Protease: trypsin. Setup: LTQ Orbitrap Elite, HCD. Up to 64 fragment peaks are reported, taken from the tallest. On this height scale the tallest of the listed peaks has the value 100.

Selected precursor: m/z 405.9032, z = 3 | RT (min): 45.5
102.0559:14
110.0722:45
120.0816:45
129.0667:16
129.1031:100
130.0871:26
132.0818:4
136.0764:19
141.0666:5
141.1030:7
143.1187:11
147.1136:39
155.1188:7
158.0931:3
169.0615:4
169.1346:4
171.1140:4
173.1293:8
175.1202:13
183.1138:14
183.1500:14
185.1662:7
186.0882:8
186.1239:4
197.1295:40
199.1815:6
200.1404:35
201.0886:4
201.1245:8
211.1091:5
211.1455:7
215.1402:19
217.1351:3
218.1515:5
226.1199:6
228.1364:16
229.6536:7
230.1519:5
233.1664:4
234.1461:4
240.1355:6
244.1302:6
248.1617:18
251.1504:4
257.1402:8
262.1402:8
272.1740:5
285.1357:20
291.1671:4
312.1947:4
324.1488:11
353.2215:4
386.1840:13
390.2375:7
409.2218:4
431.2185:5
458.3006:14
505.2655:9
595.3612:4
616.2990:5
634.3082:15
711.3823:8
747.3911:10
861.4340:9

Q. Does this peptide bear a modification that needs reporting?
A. None to report.

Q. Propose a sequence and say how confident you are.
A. HFTPFKPITK
Conf.: 99%
Also possible: none

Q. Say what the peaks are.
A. immonium H (110.0722); immonium F (120.0816); y1-H2O (129.1031); y1-NH3 (130.0871); y1 (147.1136); y4++ (229.6536); y2-H2O (230.1519); y2 (248.1617); a2 (257.1402); b2 (285.1357); internal PIT (312.1947); b3 (386.1840); y4 (458.3006)
Probably mixed in: EIINLEDKDK (3+, m/z 406.22): y2 (262.1402); y3 (390.2375); y4 (505.2655); y5 (634.3082); y6 (747.3911); y7 (861.4340)